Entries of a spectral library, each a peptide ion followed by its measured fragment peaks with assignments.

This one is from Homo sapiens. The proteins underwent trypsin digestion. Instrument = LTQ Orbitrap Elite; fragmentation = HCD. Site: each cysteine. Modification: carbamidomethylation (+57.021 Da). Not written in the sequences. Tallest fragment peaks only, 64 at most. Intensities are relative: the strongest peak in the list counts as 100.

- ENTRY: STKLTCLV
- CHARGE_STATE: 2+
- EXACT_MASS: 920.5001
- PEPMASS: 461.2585
#m/z	intensity [%]	ion
223.108	100
129.102	71
691.346	69	b6
136.075	45
133.043	42	C(cam) immonium
412.567	38
673.335	34	b6-H2O
120.080	31
670.291	31
531.317	30	b5
244.131	26
147.113	24
412.900	23
649.387	23
375.169	23	internal-LTC
231.171	23	y2
412.256	20	b4-H2O
677.379	20
392.145	20
189.087	19	b2
560.297	19
430.264	18	b4
503.262	18	internal-KLTC
246.127	18
600.336	17
733.426	17	y6
513.302	17	b5-H2O
161.092	16	a2
323.172	16
332.177	16
618.344	16
413.236	15	b4-NH3
496.259	15
669.288	14
159.092	14
143.081	14
262.086	14
130.086	13
263.101	13
278.152	13
178.086	12
357.158	12	internal-LTC-H2O
604.337	12
274.121	12
548.336	11
253.167	11
804.426	11	b7
337.170	10	b6-H2O 2+
147.076	10
215.139	10
317.181	9	b3
582.323	9
614.296	9
196.145	9
663.351	9	a6
786.420	9	b7-H2O
622.361	8
291.665	8
403.231	8
578.260	8
403.570	8
616.345	8
274.673	8
153.065	7
Confidence in the match: 99%